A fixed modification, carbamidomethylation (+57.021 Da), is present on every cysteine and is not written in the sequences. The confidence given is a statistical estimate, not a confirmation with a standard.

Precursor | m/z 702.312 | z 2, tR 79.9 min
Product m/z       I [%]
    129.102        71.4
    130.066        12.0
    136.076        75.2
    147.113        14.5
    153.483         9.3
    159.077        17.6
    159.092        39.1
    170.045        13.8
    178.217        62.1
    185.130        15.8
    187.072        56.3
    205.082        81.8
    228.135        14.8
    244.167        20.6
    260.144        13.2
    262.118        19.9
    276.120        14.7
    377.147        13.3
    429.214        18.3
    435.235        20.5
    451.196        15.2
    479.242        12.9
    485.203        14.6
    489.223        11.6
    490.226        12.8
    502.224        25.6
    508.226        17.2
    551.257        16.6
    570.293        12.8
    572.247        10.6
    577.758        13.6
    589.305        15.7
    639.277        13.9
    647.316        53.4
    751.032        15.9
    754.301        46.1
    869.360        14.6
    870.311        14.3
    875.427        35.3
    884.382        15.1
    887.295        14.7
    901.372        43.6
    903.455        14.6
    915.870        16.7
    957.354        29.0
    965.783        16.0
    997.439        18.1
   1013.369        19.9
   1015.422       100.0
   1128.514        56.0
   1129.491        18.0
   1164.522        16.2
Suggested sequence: MKESYDFNLADA [95%]
Modified residues: none
Intensity explained: 40%
Bond coverage: 7 of 11
Protein: Cystatin kininogen-type domain-containing protein (KNG1, G7MK69)
Protein's organism: Macaca mulatta
Precursor neutral mass: 1402.609 Da
Peptide ends: one end was not made by the enzyme
Residues whose order the peaks leave open: M1-K2, E3-Y5, D11-A12
Interpreted peaks:
136.076 imm. Y
187.072 y2-H2O
205.082 y2
260.144 b2
276.120 y3
377.147 DFN internal
451.196 b7(2+)
639.277 b5
754.301 b6
901.372 b7
997.439 y9-H2O
1015.422 b8
1128.514 b9

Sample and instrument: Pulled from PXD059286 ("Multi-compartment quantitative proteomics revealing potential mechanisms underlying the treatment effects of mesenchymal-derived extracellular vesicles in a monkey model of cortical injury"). The sample derives from Macaca mulatta. Aged female rhesus monkeys received a cortical injury to the hand area of primary motor cortex and were given intravenous vehicle (PBS) or mesenchymal stromal cell-derived extracellular vesicles; brain tissue, CSF and plasma proteomes were profiled over time. These runs are depleted plasma collected 14 days after injury, before the second infusion, from six monkeys. Conditions of this sample: material: depleted plasma; health: cortical injury of primary motor cortex; time: 14 days after injury (before second infusion). Digestion enzyme: trypsin. Acquired on Orbitrap Fusion Lumos with HCD.